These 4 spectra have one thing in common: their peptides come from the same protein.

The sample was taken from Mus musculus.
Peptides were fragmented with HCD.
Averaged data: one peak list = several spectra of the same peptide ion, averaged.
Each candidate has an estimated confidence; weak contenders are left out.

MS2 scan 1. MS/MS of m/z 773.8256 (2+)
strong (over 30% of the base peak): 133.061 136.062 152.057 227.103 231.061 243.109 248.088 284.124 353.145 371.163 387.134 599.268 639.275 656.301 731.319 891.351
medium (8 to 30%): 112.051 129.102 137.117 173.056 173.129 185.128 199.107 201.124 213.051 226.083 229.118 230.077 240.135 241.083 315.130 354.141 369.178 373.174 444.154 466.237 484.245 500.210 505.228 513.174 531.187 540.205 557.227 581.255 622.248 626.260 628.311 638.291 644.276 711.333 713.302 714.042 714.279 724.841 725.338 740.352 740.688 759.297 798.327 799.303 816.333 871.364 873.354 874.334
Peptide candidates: {"NQQEGVC[Carbamidomethyl]PEGSIDN": "99%"}
Peak annotations: y1 at 133.061 | int(SI-CO) at 173.129 | int(PE-CO) at 199.107 | int(SI) at 201.124 | b2-NH3 at 226.083 | int(PE) at 227.103 | int(ID) at 229.118 | y2-H2O at 230.077 | y2-NH3 at 231.061 | b2 at 243.109 | y2 at 248.088 | int(PEG) at 284.124 | int(QEG) at 315.130 | b3-NH3 at 354.141 | b3 at 371.163 | int(GSID) at 373.174 | int(C[Carbamidomethyl]PE) at 387.134 | int(C[Carbamidomethyl]PEG) at 444.154 | int(PEGSI) at 484.245 | b4 at 500.210 | y5 at 505.228 | b5-NH3 at 540.205 | b5 at 557.227 | int(PEGSID) at 599.268 | a6 at 628.311 | b6-H2O at 638.291 | b6-NH3 at 639.275 | b6 at 656.301 | y7 at 731.319 | b7-H2O at 798.327 | b7-NH3 at 799.303 | b7 at 816.333 | y8-NH3 at 874.334 | y8 at 891.351

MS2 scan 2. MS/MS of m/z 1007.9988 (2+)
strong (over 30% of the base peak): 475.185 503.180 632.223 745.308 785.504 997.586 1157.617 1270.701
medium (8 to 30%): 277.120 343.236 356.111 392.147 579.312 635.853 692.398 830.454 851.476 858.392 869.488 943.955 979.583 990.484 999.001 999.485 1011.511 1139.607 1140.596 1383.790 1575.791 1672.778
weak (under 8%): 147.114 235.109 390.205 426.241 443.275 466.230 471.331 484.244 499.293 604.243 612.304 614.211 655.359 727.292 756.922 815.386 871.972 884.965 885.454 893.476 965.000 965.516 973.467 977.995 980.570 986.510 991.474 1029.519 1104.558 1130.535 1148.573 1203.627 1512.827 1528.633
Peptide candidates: {"Q[Gln->pyro-Glu]EDFELLC[Carbamidomethyl]PDGTRKPVK": "99%"}
Peak annotations: y1 at 147.114 | int(FE) at 277.120 | y3 at 343.236 | b3 at 356.111 | int(FEL) at 390.205 | int(EDF) at 392.147 | int(GTRK) at 443.275 | y4 at 471.331 | a4 at 475.185 | y9 2+ at 499.293 | b4 at 503.180 | y10 2+ at 579.312 | b5-H2O at 614.211 | b5 at 632.223 | y11 2+ at 635.853 | int(PDGTRK) at 655.359 | y12 2+ at 692.398 | b6-H2O at 727.292 | b6 at 745.308 | y13 2+ at 756.922 | y7 at 785.504 | y14 2+ at 830.454 | b7 at 858.392 | y9-H2O at 979.583 | y9-H2O isotope at 980.570 | y9 at 997.586 | prec-H2O 2+ at 999.001 | prec-NH3 2+ at 999.485 | y10-H2O at 1139.607 | y10-NH3 at 1140.596 | y10 at 1157.617 | y11 at 1270.701 | y12 at 1383.790 | y13 at 1512.827 | b14 at 1672.778

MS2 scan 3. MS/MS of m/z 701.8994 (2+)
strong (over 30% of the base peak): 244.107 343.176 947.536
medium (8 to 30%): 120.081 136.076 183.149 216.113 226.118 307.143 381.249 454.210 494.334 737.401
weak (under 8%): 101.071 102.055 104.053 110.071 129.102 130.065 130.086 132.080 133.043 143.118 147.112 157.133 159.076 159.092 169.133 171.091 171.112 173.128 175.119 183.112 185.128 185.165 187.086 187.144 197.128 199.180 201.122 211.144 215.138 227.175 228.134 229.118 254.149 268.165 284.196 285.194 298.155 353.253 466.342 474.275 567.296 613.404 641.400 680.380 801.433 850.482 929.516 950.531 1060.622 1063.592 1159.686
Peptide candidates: {"GWVIPIGLLFC[Carbamidomethyl]K": "99%"}
Peak annotations: imm. F at 120.081 | y1-H2O at 129.102 | y1-NH3 at 130.086 | imm. C(cam) at 133.043 | int(IG-CO) at 143.118 | y1 at 147.112 | imm. W at 159.092 | int(IG) at 171.112 | int(IP-CO) at 183.149 | int(LL-CO) at 199.180 | int(IP) at 211.144 | a2 at 216.113 | int(LL) at 227.175 | b2 at 244.107 | int(PIG) at 268.165 | int(IGL) at 284.196 | y2 at 307.143 | b3 at 343.176 | int(IPIG) at 381.249 | y3 at 454.210 | y8 2+ at 474.275 | int(PIGLL) at 494.334 | y4 at 567.296 | int(PIGLLF) at 641.400 | y5 at 680.380 | y6 at 737.401 | y7 at 850.482 | y8 at 947.536 | y9 at 1060.622 | y10 at 1159.686

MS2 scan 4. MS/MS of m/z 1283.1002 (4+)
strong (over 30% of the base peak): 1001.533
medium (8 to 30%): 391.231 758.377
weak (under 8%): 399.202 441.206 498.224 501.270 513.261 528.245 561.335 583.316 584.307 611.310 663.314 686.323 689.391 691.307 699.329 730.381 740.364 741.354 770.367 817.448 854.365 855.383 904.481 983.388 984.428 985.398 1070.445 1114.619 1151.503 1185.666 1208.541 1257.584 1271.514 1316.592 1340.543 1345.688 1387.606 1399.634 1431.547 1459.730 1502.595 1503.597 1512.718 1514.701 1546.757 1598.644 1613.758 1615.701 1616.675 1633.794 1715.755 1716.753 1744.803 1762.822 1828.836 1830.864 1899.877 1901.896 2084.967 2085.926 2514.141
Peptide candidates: {"IVNGEADAMTLDGGHAYIAGQC[Carbamidomethyl]GLVPVMAEYYESSNC[Carbamidomethyl]AIPSQQGIFPK": "99%"}
Peak annotations: y3 at 391.231 | int(PVMA) at 399.202 | int(PSQQ) at 441.206 | int(PSQQG) at 498.224 | y9 2+ at 501.270 | b5 at 513.261 | int(PVMAE) at 528.245 | y5 at 561.335 | b6 at 584.307 | int(PSQQGI) at 611.310 | y6 at 689.391 | int(PVMAEY) at 691.307 | b7 at 699.329 | y13 2+ at 730.381 | b8 at 770.367 | y7 at 817.448 | y8 at 904.481 | b10-H2O at 984.428 | y9 at 1001.533 | y10 at 1114.619 | b23 2+ at 1151.503 | y11 at 1185.666 | b25 2+ at 1257.584 | y12 at 1345.688 | y13 at 1459.730 | y27-NH3 2+ at 1514.701 | y14 at 1546.757 | y15 at 1633.794 | b17 at 1715.755 | b17 isotope at 1716.753 | y16-H2O at 1744.803 | y16 at 1762.822 | b18 at 1828.836 | b19 at 1899.877 | b21 at 2084.967 | b25 at 2514.141

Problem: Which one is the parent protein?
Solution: Serotransferrin (Tf, Q921I1).

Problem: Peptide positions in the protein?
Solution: GWVIPIGLLFCK (146-157), NQQEGVCPEGSIDN (344-357), IVNGEADAMTLDGGHAYIAGQCGLVPVMAEYYESSNCAIPSQQGIFPK (399-446), QEDFELLCPDGTRKPVK (576-592).

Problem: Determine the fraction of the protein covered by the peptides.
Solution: 13% coverage, from 91 of 697 residues.